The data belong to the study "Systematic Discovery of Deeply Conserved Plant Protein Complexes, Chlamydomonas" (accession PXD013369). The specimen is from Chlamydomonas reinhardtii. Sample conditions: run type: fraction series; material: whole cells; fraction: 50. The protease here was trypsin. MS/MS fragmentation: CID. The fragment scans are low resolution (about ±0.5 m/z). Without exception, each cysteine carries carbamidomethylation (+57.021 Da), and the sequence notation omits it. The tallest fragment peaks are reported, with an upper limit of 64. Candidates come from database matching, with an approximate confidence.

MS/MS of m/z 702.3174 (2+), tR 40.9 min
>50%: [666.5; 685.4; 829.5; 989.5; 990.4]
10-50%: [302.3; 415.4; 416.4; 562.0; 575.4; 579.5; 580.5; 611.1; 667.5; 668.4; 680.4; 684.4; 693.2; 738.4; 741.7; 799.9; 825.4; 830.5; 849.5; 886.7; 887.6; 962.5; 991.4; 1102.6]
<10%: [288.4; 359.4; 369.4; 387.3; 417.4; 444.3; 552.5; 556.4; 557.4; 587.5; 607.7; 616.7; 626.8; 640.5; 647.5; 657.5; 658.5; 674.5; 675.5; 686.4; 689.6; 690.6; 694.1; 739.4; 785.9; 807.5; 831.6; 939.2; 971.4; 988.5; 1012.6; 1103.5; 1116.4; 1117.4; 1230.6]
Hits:
- GDEICYSYGALR 0.99
Monoisotopic mass: 1402.6187 Da
Mass error: +1.1 ppm
Matched intensity: 51%
Bonds covered: 9 of 11
From protein: Uncharacterized protein (CHLRE_12g503450v5, A8IJK6)
Ions assigned: 989.5 y8 | 829.5 y7 | 990.4 y8 isotope | 666.5 y6 | 416.4 y4 | 830.5 y7 isotope | 579.5 y5 | 667.5 y6 isotope | 575.4 b5 | 415.4 b4 or y7++ | 738.4 b6 | 302.3 b3 | 1102.6 y9 | 825.4 b7 | 580.5 y5 isotope | 557.4 b5-H2O | 1103.5 y9 isotope | 807.5 b7-H2O | 988.5 b8 | 387.3 a4 | 288.4 y2 | 417.4 y4 isotope | 616.7 y10++ | 359.4 y3